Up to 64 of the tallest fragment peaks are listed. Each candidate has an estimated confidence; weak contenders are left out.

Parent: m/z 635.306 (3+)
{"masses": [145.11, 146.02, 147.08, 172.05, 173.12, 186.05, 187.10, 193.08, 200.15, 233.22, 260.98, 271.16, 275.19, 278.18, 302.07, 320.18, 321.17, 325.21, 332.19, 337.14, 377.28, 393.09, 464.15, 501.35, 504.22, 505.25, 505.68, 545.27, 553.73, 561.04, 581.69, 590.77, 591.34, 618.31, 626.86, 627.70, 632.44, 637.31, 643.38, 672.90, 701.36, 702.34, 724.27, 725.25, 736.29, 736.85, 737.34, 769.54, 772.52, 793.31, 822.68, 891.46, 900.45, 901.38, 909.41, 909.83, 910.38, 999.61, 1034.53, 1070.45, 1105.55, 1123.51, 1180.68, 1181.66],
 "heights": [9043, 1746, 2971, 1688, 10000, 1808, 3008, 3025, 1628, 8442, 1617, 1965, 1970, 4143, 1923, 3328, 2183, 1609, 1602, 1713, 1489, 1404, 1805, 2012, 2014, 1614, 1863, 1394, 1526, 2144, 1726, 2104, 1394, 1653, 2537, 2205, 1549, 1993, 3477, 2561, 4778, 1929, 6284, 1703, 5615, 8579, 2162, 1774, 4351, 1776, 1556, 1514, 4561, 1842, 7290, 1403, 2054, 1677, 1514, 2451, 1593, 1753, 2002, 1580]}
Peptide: TAFIAGYGDVGKGC[Carbamidomethyl]ASAMK
Confidence: very high
Bond coverage: 10 of 18
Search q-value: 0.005
Protein: Adenosylhomocysteinase (CHLRE_03g204250v5, A8IXE0)
Organism: Chlamydomonas reinhardtii
Neutral mass: 1902.896 Da
Residues the ladder does not order: T1-A2, G6-G8, G11-K12, G13-A17
Peak labels:
b2 173.12
a2 145.11
y9 909.41
y7 724.27
y15++ 736.29
y2 278.18
b3 320.18
y1 147.08
y12++ or b12++ 590.77
b5 504.22
b12 1180.68
b3-H2O 302.07
y16++ 793.31
b16-H2O++ 769.54
y11 1123.51
y10+++ 337.14
y7 isotope 725.25
y3-NH3 332.19
b12 isotope 1181.66

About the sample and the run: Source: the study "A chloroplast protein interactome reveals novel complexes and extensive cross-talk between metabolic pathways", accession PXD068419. The sample was obtained from Chlamydomonas reinhardtii. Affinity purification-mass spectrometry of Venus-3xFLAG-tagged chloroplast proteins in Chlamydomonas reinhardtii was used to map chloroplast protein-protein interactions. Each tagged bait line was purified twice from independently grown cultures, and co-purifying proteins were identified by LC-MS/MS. The protease used was trypsin. Mass spectrometer: Orbitrap Fusion Lumos. The fragment scans are low resolution (about ±0.5 m/z).